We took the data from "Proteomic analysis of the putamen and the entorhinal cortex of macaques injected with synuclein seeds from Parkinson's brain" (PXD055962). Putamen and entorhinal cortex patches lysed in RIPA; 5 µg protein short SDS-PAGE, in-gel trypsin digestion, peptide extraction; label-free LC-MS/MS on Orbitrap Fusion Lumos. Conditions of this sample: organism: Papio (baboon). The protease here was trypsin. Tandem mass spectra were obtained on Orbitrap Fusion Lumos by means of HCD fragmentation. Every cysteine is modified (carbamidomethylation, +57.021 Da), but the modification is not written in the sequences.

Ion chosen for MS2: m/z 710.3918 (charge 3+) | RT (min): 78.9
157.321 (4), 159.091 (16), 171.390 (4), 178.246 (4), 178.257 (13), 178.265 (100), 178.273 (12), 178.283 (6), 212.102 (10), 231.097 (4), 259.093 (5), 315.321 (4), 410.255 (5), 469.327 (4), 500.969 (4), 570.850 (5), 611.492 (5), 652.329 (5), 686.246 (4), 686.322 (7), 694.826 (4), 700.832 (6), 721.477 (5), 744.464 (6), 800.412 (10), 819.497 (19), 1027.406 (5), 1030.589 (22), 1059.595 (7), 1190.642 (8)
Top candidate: TPVVSSQTWLPNPVVYITK
Confidence: possible
Precursor neutral mass: 2128.154 Da
Peaks accounted for: 159.091 (W immonium), 410.255 (y7(2+)), 800.412 (b8), 819.497 (y7), 1030.589 (y9)